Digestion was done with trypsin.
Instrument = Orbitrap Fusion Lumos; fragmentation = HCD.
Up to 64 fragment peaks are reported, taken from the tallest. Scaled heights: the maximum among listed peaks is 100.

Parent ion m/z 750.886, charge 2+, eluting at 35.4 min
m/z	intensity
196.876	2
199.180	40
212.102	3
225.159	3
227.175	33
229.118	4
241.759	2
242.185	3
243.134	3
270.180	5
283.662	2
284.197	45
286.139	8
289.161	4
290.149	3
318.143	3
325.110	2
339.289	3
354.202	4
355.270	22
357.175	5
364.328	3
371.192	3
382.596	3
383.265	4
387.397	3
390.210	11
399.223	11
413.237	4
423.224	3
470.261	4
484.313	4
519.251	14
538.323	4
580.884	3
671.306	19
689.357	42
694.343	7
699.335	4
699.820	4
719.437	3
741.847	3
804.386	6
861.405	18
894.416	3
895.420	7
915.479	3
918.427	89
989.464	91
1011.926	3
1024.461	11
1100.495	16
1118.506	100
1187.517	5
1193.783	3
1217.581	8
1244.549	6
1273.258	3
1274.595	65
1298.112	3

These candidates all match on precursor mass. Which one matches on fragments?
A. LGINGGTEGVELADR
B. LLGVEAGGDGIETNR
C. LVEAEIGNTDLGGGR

The answer is B, LLGVEAGGDGIETNR.

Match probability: 99%
Peak identities:
* 199.180 = a2
* 227.175 = b2
* 229.118 = internal-VE
* 243.134 = internal-IE
* 270.180 = internal-LGV
* 284.197 = b3
* 286.139 = internal-GVE
* 289.161 = y2
* 355.270 = a4
* 357.175 = internal-GVEA
* 383.265 = b4
* 390.210 = y3
* 399.223 = internal-LGVE
* 519.251 = y4
* 689.357 = y6
* 694.343 = y14++
* 804.386 = y7
* 861.405 = y8
* 918.427 = y9
* 989.464 = y10
* 1100.495 = y11-H2O
* 1118.506 = y11
* 1217.581 = y12
* 1274.595 = y13